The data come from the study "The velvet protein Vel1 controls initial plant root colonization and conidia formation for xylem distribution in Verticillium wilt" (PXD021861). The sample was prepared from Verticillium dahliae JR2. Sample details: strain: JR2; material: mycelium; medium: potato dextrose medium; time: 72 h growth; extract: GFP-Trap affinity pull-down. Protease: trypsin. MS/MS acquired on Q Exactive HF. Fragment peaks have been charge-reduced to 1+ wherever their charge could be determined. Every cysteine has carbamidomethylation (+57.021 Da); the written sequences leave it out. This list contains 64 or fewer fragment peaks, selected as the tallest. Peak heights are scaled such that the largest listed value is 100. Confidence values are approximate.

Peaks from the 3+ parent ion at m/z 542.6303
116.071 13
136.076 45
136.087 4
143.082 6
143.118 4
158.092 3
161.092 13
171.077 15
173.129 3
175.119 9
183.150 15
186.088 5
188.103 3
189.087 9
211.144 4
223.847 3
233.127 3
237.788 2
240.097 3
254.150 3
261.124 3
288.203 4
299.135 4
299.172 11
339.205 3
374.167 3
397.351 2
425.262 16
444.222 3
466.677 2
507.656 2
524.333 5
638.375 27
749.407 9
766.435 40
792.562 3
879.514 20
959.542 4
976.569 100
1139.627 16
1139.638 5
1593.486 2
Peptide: STQGIYPLQNVHIR
Assignment confidence: very high
Formula: C72H116N22O21 | Bond coverage: 11 of 13 | Taxon: Verticillium dahliae | Observed mass: 1624.869 Da
Explained peaks:
116.071 13 ?
136.076 45 imm. Y
136.087 4 ?
143.082 6 ?
143.118 4 ?
158.092 3 y1-NH3
161.092 13 a2
171.077 15 b2-H2O
173.129 3 ?
175.119 9 y1
183.150 15 internal-PL-CO
186.088 5 internal-QG
188.103 3 ?
189.087 9 b2
211.144 4 internal-PL
223.847 3 ?
233.127 3 internal-YP-CO
237.788 2 ?
240.097 3 ?
254.150 3 ?
261.124 3 internal-YP
288.203 4 y2
299.135 4 b3-H2O
299.172 11 internal-QGI
339.205 3 internal-PLQ
374.167 3 b4
397.351 2 ?
425.262 16 y3
444.222 3 ?
466.677 2 ?
507.656 2 ?
524.333 5 y4
638.375 27 y5
749.407 9 y6-NH3
766.435 40 y6
792.562 3 ?
879.514 20 y7
959.542 4 y8-NH3
976.569 100 y8
1139.627 16 y9
1139.638 5 ?
1593.486 2 ?